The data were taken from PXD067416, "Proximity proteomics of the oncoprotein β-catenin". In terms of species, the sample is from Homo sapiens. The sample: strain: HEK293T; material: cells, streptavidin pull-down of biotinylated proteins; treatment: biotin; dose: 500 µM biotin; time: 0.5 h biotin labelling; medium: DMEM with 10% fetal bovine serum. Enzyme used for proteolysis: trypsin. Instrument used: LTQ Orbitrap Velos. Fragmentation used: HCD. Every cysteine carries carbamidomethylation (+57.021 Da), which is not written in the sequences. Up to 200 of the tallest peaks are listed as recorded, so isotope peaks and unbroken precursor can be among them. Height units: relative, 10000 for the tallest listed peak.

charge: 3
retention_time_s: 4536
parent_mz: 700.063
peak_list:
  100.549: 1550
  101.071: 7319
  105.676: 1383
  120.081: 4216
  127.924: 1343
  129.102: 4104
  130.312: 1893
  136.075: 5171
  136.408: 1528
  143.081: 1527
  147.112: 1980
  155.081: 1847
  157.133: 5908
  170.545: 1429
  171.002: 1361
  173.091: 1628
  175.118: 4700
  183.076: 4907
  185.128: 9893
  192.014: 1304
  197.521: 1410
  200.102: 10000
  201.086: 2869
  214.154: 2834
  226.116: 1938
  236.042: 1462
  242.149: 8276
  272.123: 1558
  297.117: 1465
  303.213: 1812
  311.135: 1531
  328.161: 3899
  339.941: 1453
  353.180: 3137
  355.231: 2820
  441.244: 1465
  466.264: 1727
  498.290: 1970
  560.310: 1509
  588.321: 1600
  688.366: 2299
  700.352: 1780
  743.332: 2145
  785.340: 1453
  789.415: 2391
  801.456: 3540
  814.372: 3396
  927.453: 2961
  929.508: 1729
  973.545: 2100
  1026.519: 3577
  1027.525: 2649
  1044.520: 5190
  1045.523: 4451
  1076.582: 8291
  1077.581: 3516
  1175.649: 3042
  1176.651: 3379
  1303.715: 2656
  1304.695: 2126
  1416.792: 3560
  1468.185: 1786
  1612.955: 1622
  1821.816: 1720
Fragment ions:
175.118 y1
303.213 y2
560.310 y4
688.366 y5
801.456 y6
929.508 y7
1076.582 y8
1175.649 y9
1303.715 y10
1416.792 y11
200.102 b2
328.161 b3
441.244 b4
183.076 b2-NH3
311.135 b3-NH3
355.231 internal QLL
101.071 immonium Q
120.081 immonium F
1077.581 y8 13C
1176.651 y9 13C
Call: AQQLLQLQVFQLQQEKR, probability 0.99
Modifications: none; Molecular formula: C93H156N28O27; Matched intensity: 40%; Backbone bonds with an ion: 13 of 16; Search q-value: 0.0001; Precursor neutral mass: 2097.167 Da; Stretches of unproven order: A1-Q2, L5-Q6, Q14-E15